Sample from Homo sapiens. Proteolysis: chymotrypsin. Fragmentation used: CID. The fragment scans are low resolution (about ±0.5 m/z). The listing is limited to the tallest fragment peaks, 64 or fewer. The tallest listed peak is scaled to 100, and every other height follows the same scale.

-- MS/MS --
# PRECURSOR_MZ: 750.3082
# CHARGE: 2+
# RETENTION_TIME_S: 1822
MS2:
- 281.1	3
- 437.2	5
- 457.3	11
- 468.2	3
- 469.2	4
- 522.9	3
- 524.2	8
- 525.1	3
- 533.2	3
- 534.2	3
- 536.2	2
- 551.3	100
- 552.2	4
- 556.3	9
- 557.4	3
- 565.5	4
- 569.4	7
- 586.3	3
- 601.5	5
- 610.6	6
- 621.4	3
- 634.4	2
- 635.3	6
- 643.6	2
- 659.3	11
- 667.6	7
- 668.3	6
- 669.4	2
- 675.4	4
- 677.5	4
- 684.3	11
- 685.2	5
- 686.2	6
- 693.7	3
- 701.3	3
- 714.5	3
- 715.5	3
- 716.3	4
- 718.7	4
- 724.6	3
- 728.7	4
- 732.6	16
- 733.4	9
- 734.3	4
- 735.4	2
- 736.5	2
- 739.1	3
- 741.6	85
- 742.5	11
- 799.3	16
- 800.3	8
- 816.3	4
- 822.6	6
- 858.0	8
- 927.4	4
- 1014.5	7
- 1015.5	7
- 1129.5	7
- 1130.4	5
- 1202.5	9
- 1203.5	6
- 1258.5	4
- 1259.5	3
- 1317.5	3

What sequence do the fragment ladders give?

A neutral mass of 1498.602 Da follows from the precursor at m/z 750.3082 with charge 2+.

From a start of water plus a proton (19.018), the y ions read from the C-terminal end:
y2 281.1: +262.1 = a gap that could be D + F, or D + M(+15.99), or M + M, or V + Y
y3 437.2: +156.1 = R
y4 524.2: +87.0 = S
y5 684.3: +160.1 = C(+57.02)
y6 799.3: +115.0 = D
y7 927.4: +128.1 = K/Q
y8 1014.5: +87.1 = S
y9 1129.5: +115.0 = D
y10 1258.5: +129.0 = E
MH+ minus the last y ion: 241.1 = a gap that could be K/Q + L/I

Starting from a proton (1.007), the b series reads from the N-terminus:
b? 701.3: +700.3 = a gap that this step does not resolve
b? 816.3: +115.0 = D

Putting the steps together: {241.1}EDS(K/Q)DC(cam)SR{262.1}. This is not a full sequence.

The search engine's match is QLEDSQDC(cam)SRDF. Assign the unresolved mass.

241.1 = QL (calculated 241.143)
262.1 = DF (calculated 262.095)
The whole peptide comes to 1498.599 Da, against 1498.602 measured.

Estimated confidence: very strong, 99%
Peak labels: 281.1 -> y2 | 437.2 -> y3 | 468.2 -> b4-H2O | 469.2 -> b4-NH3 | 524.2 -> y4 | 525.1 -> y4+i | 556.3 -> b5-NH3 | 557.4 -> b5-NH3+i | 684.3 -> y5 | 685.2 -> y5+i | 701.3 -> b6 | 741.6 -> prec-H2O²⁺ | 799.3 -> y6 | 800.3 -> y6+i | 816.3 -> b7 | 927.4 -> y7 | 1014.5 -> y8 | 1129.5 -> y9 | 1130.4 -> y9+i | 1202.5 -> b10-NH3 | 1203.5 -> b10-NH3+i | 1258.5 -> y10 | 1259.5 -> y10+i | 1317.5 -> b11-NH3